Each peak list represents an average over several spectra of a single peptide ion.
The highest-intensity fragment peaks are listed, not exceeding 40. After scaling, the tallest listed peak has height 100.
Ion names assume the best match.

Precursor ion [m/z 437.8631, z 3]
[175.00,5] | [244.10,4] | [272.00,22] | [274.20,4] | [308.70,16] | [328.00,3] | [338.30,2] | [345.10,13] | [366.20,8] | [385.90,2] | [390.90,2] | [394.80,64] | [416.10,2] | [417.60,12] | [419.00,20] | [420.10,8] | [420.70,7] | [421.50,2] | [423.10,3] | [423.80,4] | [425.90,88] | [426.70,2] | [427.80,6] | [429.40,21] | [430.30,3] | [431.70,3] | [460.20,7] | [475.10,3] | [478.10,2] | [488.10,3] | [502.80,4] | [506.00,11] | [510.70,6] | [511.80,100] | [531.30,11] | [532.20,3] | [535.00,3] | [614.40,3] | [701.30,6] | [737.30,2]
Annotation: 175.00 y1 +R | 274.20 y2 +V | 345.10 y3 +A | 460.20 y4 +D | 308.70 y5++ +R | 366.20 y6++ +D | 394.80 y7++ +G | 511.80 y9++ +FS | 429.40 y8-H2O++ | 272.00 b2-H2O | 419.00 b3-H2O | 506.00 b4-H2O | 417.60 b7-H2O++
Assignment: EC(+57.02)FSGDRDAVR (confidence 99%)
Modifications: carbamidomethylation on C2
Chemical formula: C52H82N18O20S
Share of listed intensity explained: 61%
Protein: Nicotinamide-nucleotide amidohydrolase PncC (pncC, P0A6G3)
Residues the ladder does not order: E1-C2, F3-S4

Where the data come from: The sample originates from Escherichia coli. The peptide ions were fragmented by CID. Low-resolution MS/MS; allow 0.5 m/z on fragment masses.